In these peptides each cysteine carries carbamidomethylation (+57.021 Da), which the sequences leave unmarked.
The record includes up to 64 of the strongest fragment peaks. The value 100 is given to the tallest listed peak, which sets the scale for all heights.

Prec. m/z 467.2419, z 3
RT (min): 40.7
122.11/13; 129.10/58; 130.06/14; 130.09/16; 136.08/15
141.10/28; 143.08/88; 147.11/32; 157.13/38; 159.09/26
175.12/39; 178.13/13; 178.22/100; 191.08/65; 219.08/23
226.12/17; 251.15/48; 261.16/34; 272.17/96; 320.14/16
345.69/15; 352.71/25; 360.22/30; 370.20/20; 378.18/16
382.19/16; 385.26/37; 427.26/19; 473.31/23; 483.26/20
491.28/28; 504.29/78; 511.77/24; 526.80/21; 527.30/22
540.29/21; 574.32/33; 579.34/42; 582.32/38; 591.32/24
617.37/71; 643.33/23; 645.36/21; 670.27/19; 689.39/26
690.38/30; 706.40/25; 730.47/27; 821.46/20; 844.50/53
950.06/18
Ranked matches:
1. SMEAHNILSK[GG]R (prob. 99%)
Chemical formula: C57H98N20O19S
Calculated mass: 1398.7038 Da
Precursor error: +0.1 ppm
Explained intensity: 31%
Backbone bonds with an ion: 8 of 10
Species: Homo sapiens
Stretches of unproven order: S1-M2, S9-K10
Fragment matches:
m/z 175.12: y1
m/z 191.08: a2
m/z 219.08: b2
m/z 491.28: y7++
m/z 504.29: y3
m/z 526.80: y8++
m/z 527.30: y8++ M+1
m/z 582.32: y9-H2O++
m/z 591.32: y9++
m/z 617.37: y4
m/z 670.27: b6
m/z 730.47: y5
m/z 844.50: y6

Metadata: The sample is from Homo sapiens. Sample details: strain: HEK293T; material: cells; genotype: mysterin RING finger mutant (H4014N) overexpression; extract: K-ε-GG ubiquitin remnant peptide enrichment. The protein sample was treated with trypsin for digestion. Mass spectrometer: Orbitrap Fusion Lumos. Fragmentation method: HCD.